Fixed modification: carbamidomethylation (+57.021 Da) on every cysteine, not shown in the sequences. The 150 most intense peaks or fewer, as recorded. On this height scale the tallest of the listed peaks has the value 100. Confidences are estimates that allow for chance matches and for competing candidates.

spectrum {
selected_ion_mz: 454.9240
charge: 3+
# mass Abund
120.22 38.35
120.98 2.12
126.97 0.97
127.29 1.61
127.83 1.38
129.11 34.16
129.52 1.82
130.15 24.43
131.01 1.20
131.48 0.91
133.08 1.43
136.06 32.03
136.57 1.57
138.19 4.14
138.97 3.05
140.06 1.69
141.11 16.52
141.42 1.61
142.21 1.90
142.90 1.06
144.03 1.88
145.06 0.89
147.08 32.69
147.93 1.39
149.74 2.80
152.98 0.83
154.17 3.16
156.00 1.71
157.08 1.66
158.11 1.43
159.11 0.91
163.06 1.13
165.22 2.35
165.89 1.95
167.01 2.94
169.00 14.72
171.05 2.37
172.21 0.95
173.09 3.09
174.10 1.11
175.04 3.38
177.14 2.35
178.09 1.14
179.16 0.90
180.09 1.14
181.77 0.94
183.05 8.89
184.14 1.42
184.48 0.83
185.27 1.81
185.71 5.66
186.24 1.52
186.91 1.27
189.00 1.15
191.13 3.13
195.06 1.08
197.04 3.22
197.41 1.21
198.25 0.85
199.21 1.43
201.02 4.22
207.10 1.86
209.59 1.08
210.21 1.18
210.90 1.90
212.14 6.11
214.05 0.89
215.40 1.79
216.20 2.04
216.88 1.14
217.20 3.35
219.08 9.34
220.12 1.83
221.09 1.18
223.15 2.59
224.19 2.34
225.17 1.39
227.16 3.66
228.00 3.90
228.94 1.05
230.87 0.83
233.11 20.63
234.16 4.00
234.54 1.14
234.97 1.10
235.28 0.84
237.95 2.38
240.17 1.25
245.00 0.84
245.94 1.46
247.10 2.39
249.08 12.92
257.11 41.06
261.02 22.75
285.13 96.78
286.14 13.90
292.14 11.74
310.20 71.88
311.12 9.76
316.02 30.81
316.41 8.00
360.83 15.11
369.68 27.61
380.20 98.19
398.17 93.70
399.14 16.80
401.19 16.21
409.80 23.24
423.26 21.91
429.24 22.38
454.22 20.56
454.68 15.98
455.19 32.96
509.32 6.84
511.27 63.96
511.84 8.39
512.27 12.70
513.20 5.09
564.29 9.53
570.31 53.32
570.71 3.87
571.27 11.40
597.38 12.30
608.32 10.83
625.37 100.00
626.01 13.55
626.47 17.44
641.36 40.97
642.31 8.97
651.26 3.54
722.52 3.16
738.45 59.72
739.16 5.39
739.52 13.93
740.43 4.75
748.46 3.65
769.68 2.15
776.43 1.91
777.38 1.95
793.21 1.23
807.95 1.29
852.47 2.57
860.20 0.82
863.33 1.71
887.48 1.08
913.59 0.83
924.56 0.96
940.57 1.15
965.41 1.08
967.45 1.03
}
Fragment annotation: 129.11 [y1-H2O] | 136.06 [imm(Y)] | 147.08 [y1] | 191.13 [y3^2] | 257.11 [b4^2 or y4^2] | 292.14 [y2-H2O] | 310.20 [y2] | 360.83 [b6-H2O^2] | 369.68 [b6^2] | 625.37 [y5] | 641.36 [b5] | 642.31 [b5 M+1] | 722.52 [y6] | 738.45 [b6]
Sequence: NRIKEPLMAYK (90%)
Molecular formula: C61H103N17O16S
Explained intensity: 30%
Bond coverage: 5 of 10
Protein match: (thale cress) hypothetical protein (AT9943_LOCUS11091, A0A7G2EL18)
Residues: 264-274
Neutral mass: 1361.750 Da
Stretches of unproven order: N1-E5, L7-M8

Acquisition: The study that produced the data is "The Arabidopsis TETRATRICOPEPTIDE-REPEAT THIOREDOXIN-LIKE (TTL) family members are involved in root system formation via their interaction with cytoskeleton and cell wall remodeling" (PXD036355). The sample comes from Arabidopsis thaliana. Recorded for this sample: material: seedlings (2-week-old); extract: anti-GFP immunoprecipitate. Digestion protease: trypsin. The instrument used was Orbitrap Fusion. MS2 resolution: low (0.5 m/z tolerance).